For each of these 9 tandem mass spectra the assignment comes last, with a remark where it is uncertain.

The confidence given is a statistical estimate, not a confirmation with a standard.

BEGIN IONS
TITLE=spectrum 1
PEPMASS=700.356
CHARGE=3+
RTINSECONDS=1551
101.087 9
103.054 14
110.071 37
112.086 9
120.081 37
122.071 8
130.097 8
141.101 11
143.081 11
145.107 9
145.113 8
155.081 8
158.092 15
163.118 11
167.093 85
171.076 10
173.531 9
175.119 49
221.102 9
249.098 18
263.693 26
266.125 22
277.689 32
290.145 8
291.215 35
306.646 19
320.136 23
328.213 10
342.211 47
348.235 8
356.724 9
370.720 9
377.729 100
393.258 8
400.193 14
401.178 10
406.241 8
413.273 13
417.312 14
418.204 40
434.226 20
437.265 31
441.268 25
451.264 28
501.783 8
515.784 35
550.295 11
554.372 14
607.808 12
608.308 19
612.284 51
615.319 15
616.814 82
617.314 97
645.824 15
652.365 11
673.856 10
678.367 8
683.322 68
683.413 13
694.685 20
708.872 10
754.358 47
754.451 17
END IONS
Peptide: (+144.10)-K(+144.10)HEAFESDLAAH(+57.02)QDR
Posterior probability: 90%
Calculated monoisotopic mass: 2098.0435 Da
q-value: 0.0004
Neutral mass: 2098.046 Da
Assignments: 110.071 [immonium H], 112.086 [immonium R-NH3], 120.081 [immonium F], 143.081 [internal-AA], 158.092 [y1-NH3], 175.119 [y1], 266.125 [internal-AH(+57.02)], 277.689 [b2++], 290.145 [y2], 306.646 [y4++], 342.211 [b3++], 377.729 [b4++], 400.193 [y3-H2O], 401.178 [y3-NH3], 417.312 [b1], 418.204 [y3], 434.226 [y7++], 451.264 [b5++], 515.784 [b6++], 550.295 [b7-H2O++], 554.372 [b2], 607.808 [b8-H2O++], 608.308 [b8-NH3++], 612.284 [y4], 616.814 [b8++], 617.314 [b8++ 13C], 683.322 [y5], 683.413 [b3], 694.685 [prec-NH3+++], 708.872 [b10++], 754.358 [y6], 754.451 [b4]

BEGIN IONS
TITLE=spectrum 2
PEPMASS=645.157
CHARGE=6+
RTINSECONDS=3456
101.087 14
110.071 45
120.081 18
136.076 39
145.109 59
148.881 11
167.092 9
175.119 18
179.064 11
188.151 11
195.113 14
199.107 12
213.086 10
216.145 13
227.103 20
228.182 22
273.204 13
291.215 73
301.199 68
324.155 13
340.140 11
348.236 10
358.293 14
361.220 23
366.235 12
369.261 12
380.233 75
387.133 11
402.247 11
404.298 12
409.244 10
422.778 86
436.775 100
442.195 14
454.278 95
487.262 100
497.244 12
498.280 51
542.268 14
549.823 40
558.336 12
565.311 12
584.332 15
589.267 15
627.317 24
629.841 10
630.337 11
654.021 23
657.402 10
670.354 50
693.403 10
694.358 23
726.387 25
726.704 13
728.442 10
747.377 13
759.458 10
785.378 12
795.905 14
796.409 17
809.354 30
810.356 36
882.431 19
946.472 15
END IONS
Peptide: (+144.10)-AVGDK(+144.10)LPEC(+57.02)EADDGC(+57.02)PK(+144.10)PPEIAHGYVEHSVR selected as M+1
Posterior probability: 99%
Calculated monoisotopic mass: 3863.8936 Da
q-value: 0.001
Neutral mass: 3864.898 Da (M+1 peak)
Assignments: 110.071 [immonium H], 136.076 [immonium Y], 145.109 [whole tag], 175.119 [y1], 188.151 [a1], 195.113 [internal-PP], 199.107 [internal-PE-CO], 216.145 [b1], 227.103 [internal-PE], 324.155 [internal-PPE], 361.220 [y3], 380.233 [b5++], 387.133 [internal-PEC(+57.02)], 436.775 [b6++], 487.262 [b4], 498.280 [y4], 542.268 [y9++], 549.823 [b8++], 558.336 [internal-GDK(+144.10)L], 627.317 [y5], 629.841 [b9++], 630.337 [b9++ 13C], 654.021 [y16+++], 693.403 [internal-PK(+144.10)PPE], 694.358 [b10++], 726.387 [y6], 747.377 [y13++], 759.458 [b5], 795.905 [y14++], 796.409 [y14++ 13C], 946.472 [y8]

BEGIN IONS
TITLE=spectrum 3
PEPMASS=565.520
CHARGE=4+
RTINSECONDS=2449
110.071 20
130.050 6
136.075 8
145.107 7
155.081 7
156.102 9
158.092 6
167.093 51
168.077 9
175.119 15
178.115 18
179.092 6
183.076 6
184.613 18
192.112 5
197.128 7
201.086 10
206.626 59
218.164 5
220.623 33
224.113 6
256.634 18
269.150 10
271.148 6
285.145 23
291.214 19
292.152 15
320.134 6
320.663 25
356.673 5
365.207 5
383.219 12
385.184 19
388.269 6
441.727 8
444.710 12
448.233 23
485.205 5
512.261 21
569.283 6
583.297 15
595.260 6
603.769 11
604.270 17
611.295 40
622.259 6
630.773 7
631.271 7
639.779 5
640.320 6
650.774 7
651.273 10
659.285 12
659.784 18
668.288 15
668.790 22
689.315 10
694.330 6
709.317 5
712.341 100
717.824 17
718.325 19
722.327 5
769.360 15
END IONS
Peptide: unknown
Neutral mass: 2258.051 Da

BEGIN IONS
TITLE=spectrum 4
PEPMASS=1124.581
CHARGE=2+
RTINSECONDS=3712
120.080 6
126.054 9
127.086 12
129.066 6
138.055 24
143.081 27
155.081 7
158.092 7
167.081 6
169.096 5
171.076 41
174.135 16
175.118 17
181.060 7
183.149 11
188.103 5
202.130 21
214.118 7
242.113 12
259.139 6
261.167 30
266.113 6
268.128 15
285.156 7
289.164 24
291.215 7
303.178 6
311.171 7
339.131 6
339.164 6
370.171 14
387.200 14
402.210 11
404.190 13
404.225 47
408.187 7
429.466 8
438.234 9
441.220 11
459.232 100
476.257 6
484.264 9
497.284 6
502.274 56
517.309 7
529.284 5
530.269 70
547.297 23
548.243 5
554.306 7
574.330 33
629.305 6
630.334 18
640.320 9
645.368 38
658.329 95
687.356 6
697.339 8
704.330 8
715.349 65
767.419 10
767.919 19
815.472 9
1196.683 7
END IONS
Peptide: (+144.10)-GSP(+15.99)GAQGPP(+15.99)GAP(+15.99)GPLGIAGITGAR
Posterior probability: 30%
Close rivals: other (70%)
Neutral mass: 2247.147 Da
Assignments: 127.086 [internal-GP-CO], 129.066 [internal-GA], 143.081 [internal-P(+15.99)G-CO], 155.081 [internal-GP], 158.092 [y1-NH3], 171.076 [internal-P(+15.99)G], 174.135 [a1], 175.118 [y1], 202.130 [b1], 242.113 [internal-P(+15.99)GA], 261.167 [a2], 268.128 [internal-GPP(+15.99)], 289.164 [b2], 303.178 [y3], 339.164 [internal-PP(+15.99)GA], 370.171 [internal-P(+15.99)GAQ], 387.200 [y4-NH3], 402.210 [b3], 404.225 [y4], 438.234 [internal-P(+15.99)GPLG], 441.220 [b4-H2O], 459.232 [b4], 502.274 [a5], 517.309 [y5], 530.269 [b5], 574.330 [y6], 630.334 [a6], 640.320 [b6-H2O], 645.368 [y7], 658.329 [b6], 687.356 [a7], 697.339 [b7-H2O], 715.349 [b7], 767.419 [y17++], 815.472 [y9]

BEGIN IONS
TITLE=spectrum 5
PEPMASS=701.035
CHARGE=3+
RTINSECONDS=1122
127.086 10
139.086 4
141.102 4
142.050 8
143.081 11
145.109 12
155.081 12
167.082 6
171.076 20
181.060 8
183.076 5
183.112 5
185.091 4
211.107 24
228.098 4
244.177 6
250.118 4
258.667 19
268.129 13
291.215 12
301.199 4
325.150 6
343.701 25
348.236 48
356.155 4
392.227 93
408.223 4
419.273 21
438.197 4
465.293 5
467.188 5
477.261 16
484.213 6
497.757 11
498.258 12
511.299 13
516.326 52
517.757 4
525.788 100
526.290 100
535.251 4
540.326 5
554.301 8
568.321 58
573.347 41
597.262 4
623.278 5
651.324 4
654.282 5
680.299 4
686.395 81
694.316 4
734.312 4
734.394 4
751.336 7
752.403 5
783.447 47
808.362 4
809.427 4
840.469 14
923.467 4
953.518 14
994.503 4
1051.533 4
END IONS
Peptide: (+144.10)-VGPP(+15.99)GPSGNAGPP(+15.99)GPP(+15.99)GPAGK(+144.10)
Posterior probability: 70%
Close rivals: other (30%)
Neutral mass: 2100.083 Da
Assignments: 127.086 [internal-GP-CO], 143.081 [internal-P(+15.99)G-CO], 145.109 [whole tag], 155.081 [internal-GP], 167.082 [internal-PS-H2O], 171.076 [internal-P(+15.99)G], 183.112 [internal-PP(+15.99)-CO], 185.091 [internal-PS], 211.107 [internal-PP(+15.99)], 244.177 [b1], 258.667 [y4++], 268.129 [internal-GPP(+15.99)], 291.215 [y1], 301.199 [b2], 325.150 [internal-GPP(+15.99)G], 343.701 [y6++], 348.236 [y2], 356.155 [internal-PSGN], 392.227 [y7++], 419.273 [y3], 438.197 [internal-P(+15.99)GPP(+15.99)G], 477.261 [y9++], 484.213 [internal-PSGNAG], 511.299 [b4], 516.326 [y4], 525.788 [y10++], 526.290 [y10++ 13C], 535.251 [internal-PP(+15.99)GPP(+15.99)G], 540.326 [a5], 554.301 [y11++], 568.321 [b5], 573.347 [y5], 686.395 [y6], 734.394 [b7-H2O], 752.403 [b7], 783.447 [y7], 809.427 [b8], 840.469 [y8], 923.467 [b9], 953.518 [y9], 994.503 [b10], 1051.533 [b11]

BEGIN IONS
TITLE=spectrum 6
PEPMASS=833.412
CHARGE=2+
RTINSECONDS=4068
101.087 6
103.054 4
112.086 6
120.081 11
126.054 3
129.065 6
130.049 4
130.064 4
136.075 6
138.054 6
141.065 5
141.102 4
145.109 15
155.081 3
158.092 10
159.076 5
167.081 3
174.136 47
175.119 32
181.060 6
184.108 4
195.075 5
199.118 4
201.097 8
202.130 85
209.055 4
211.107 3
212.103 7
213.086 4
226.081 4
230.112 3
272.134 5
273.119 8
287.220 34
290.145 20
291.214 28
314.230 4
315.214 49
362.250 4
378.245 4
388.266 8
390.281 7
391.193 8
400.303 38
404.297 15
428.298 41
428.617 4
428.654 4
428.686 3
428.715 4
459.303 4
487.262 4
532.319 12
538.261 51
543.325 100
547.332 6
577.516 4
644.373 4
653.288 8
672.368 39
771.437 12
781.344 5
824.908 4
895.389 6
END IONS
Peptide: (+144.10)-GLIDEVNQDFTN(+0.98)R
Posterior probability: 99%
Calculated monoisotopic mass: 1664.8128 Da
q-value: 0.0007
Neutral mass: 1664.809 Da
Assignments: 112.086 [immonium R-NH3], 120.081 [immonium F], 145.109 [whole tag], 158.092 [y1-NH3], 174.136 [a1], 175.119 [y1], 202.130 [b1], 272.134 [y2-H2O], 273.119 [y2-NH3], 287.220 [a2], 290.145 [y2], 315.214 [b2], 391.193 [y3], 400.303 [a3], 428.298 [b3], 538.261 [y4], 543.325 [b4], 644.373 [a5], 653.288 [y5], 672.368 [b5], 771.437 [b6], 781.344 [y6], 895.389 [y7]

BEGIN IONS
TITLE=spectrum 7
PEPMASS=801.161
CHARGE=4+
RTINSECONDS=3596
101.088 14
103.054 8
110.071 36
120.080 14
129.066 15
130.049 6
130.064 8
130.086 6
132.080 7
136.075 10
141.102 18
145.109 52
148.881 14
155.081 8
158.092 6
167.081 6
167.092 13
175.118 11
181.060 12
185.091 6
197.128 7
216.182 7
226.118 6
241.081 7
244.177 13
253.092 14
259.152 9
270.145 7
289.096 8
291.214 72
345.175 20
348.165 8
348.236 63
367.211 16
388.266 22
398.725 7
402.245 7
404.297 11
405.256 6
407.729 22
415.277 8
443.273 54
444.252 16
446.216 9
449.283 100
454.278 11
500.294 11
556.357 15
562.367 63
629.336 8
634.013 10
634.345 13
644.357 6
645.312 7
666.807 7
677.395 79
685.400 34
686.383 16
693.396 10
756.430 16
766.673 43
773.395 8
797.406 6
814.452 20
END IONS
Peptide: (+144.10)-VAQLEAQC(+57.02)QEPC(+57.02)K(+144.10)DTVQIHDITGK(+144.10) selected as M+1
Posterior probability: 40%
Close rivals: (+144.10)-VAQLEAQC(+57.02)Q(+0.98)EPC(+57.02)K(+144.10)DTVQIHDITGK(+144.10) (20%); (+144.10)-VAQLEAQC(+57.02)QEPC(+57.02)K(+144.10)DTVQ(+0.98)IHDITGK(+144.10) (15%); (+144.10)-VAQLEAQ(+0.98)C(+57.02)QEPC(+57.02)K(+144.10)DTVQIHDITGK(+144.10) (10%)
Neutral mass: 3200.615 Da (M+1 peak)
Assignments, assuming the first: 110.071 [immonium H], 145.109 [whole tag], 216.182 [a1], 244.177 [b1], 253.092 [internal-HD], 289.096 [internal-QC(+57.02)], 291.214 [y1], 348.236 [y2], 398.725 [y6-H2O++], 407.729 [y6++], 415.277 [a3], 443.273 [b3], 449.283 [y3], 556.357 [b4], 562.367 [y4], 634.013 [y14+++], 634.345 [y14+++ 13C], 645.312 [internal-PC(+57.02)K(+144.10)D], 677.395 [y5], 685.400 [b5], 756.430 [b6], 814.452 [y6]

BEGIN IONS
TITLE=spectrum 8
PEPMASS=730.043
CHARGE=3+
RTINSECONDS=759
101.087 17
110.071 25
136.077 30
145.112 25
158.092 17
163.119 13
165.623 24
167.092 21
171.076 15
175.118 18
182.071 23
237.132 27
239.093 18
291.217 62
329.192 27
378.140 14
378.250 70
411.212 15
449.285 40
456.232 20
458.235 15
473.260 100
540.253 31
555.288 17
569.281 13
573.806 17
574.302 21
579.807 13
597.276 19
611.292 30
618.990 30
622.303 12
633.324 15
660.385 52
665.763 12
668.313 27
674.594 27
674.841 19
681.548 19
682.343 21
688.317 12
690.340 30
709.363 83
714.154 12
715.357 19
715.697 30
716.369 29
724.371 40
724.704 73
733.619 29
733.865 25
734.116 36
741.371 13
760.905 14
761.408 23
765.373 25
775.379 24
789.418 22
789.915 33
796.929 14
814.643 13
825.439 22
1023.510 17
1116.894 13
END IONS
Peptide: (+144.10)-HEEAPGH(+57.02)RPTTNPNASK(+144.10)
Posterior probability: 60%
Close rivals: other (40%)
Neutral mass: 2187.107 Da
Assignments: 110.071 [immonium H], 291.217 [y1], 378.250 [y2], 411.212 [b2], 449.285 [y3], 540.253 [b3], 611.292 [b4], 660.385 [y5], 690.340 [b5-H2O], 724.371 [prec-NH3+++], 724.704 [prec-NH3+++ 13C], 765.373 [b6], 789.418 [y13++], 789.915 [y13++ 13C]

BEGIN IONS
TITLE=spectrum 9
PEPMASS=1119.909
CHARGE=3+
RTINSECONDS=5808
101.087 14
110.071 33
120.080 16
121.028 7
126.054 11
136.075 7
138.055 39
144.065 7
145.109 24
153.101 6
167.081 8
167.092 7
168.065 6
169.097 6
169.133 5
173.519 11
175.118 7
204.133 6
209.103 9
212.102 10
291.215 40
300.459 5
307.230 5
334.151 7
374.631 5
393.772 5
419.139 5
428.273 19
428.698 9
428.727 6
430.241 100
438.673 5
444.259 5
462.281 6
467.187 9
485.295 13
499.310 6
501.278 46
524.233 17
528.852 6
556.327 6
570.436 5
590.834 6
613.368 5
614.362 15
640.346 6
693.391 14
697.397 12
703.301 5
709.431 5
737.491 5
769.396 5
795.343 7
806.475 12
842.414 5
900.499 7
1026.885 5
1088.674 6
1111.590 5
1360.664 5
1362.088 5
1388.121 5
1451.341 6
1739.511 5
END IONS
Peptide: (+144.10)-VADALTNAVAHVDDM(+15.99)PNALSALSDLH(+57.02)AHK(+144.10)
Posterior probability: 25%
Close rivals: (+144.10)-VADALTNAVAHVDDM(+15.99)PNALSALSDLHAH(+57.02)K(+144.10) (10%); other (65%)
Neutral mass: 3356.705 Da
Assignments, assuming the first: 110.071 [immonium H], 145.109 [whole tag], 209.103 [internal-AH], 212.102 [internal-PN], 291.215 [y1], 428.273 [y2], 430.241 [b3], 467.187 [internal-HVDD], 499.310 [y3], 501.278 [b4], 614.362 [b5], 640.346 [y10++], 693.391 [y4], 697.397 [b6-H2O], 806.475 [y5], 842.414 [b15++]

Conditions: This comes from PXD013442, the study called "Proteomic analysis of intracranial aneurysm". The material is from Homo sapiens. The sample: material: brain vessel tissue; groups in itraq mix: control and three intracranial aneurysm subgroups (pooled). Digested with trypsin. The spectra come from LTQ Orbitrap, and fragmentation was by HCD.